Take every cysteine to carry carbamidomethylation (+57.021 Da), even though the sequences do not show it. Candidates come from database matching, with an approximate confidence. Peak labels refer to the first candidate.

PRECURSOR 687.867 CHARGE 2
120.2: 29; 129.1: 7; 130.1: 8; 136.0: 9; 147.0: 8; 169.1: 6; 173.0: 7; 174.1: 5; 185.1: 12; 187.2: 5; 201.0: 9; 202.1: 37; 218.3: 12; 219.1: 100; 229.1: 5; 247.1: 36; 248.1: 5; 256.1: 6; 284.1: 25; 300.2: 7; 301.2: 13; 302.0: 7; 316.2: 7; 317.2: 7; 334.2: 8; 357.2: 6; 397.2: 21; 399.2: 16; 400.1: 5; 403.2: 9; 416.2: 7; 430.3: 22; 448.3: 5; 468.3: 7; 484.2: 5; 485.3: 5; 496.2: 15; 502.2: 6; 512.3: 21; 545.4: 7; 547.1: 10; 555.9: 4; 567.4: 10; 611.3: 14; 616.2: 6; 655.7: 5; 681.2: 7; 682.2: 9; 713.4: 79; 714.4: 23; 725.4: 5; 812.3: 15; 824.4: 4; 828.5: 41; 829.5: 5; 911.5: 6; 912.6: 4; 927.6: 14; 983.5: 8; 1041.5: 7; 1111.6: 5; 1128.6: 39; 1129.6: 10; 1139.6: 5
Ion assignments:
ion	m/z
a2	219.1
y7	713.4
y8	828.5
y11	1128.6
b2	247.1
y7 13C	714.4
y4	430.3
y10-H2O^2	512.3
b8-H2O	812.3
y9	927.6
y2	218.3
y11 13C	1129.6
y2-NH3	201.0
y1-NH3	130.1
b3	334.2
y1	147.0
y5	545.4
y1-H2O	129.1
y3	317.2
y3-NH3	300.2
b3-H2O	316.2
y7^2	357.2
b11-H2O	1139.6
y8 13C	829.5
b4	448.3
y11-NH3	1111.6
b2-H2O	229.1
Sequence: FVSNVDPADLVAK
Est. probability: 99%
PTMs: none
Intensity explained: 59%
Bond coverage: 10 of 12
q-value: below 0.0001
Protein's organism: Mycolicibacterium smegmatis
Measured neutral mass: 1373.719 Da
Stretches of unproven order: F1-V2, P7-A8

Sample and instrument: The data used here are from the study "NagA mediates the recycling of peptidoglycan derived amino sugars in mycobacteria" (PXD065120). In terms of species, the sample is from Mycolicibacterium smegmatis. Sample details: material: whole cells; medium: Middlebrook 7H9; time: mid-exponential phase (OD600 0.8); genotype: nagA deletion mutant. The protease here was trypsin. Acquisition was done on Orbitrap Fusion. Fragment m/z values are accurate only to about 0.5.